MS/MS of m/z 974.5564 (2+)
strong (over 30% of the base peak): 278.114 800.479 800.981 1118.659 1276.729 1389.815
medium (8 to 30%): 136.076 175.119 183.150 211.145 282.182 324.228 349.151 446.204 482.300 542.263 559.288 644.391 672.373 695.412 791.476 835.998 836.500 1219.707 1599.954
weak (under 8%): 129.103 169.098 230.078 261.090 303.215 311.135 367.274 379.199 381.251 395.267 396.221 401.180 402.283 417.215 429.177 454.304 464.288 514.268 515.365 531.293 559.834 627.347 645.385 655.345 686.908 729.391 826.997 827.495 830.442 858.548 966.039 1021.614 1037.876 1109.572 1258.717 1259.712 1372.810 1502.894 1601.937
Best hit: YNAPIIGTPYTLELVKR
Estimated confidence: confident
Could also be: none
Chemical formula: C91H146N22O25
Theoretical neutral mass: 1947.0829 Da
Precursor error: +7.8 ppm
Cleavages seen: 13 of 16
Protein's organism: Methanococcus maripaludis
Neutral mass: 1947.098 Da
Order taken from the database: Y1-N2, T11-E13
Peak identities: 175.119 = y_1, 303.215 = y_2, 402.283 = y_3, 515.365 = y_4, 858.548 = y_7, 1021.614 = y_8, 1118.659 = y_9, 559.834 = y_9^2+, 1219.707 = y_10, 1276.729 = y_11, 1389.815 = y_12, 695.412 = y_12^2+, 1502.894 = y_13, 1599.954 = y_14, 800.479 = y_14^2+, 835.998 = y_15^2+, 278.114 = b_2, 349.151 = b_3, 446.204 = b_4, 559.288 = b_5, 672.373 = b_6, 729.391 = b_7, 830.442 = b_8, 1258.717 = y_11-H2O, 1259.712 = y_11-NH3, 791.476 = y_14-H2O^2+, 826.997 = y_15-H2O^2+, 261.090 = b_2-NH3, 429.177 = b_4-NH3, 542.263 = b_5-NH3, 655.345 = b_6-NH3, 531.293 = a_5, 966.039 = precursor-NH3^2+, 169.098 = internal AP, 183.150 = internal PI-CO, 211.145 = internal PI, 282.182 = internal API, 324.228 = internal PII, 381.251 = internal PIIG, 395.267 = internal APII, 482.300 = internal PIIGT, 136.076 = imm Y, 800.981 = y_14^2+ 13C, 827.495 = y_15-H2O^2+ 13C, 836.500 = y_15^2+ 13C

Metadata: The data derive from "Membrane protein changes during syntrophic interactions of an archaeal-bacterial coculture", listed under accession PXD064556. The study covers Nitratidesulfovibrio vulgaris str. Hildenborough and Methanococcus maripaludis S2. Sample conditions: treatment: monoculture; material: whole cells; medium: CCMA medium, anaerobic, 37 °C; time: stationary phase. Protease: trypsin. Measured on Orbitrap Exploris 480 (HCD).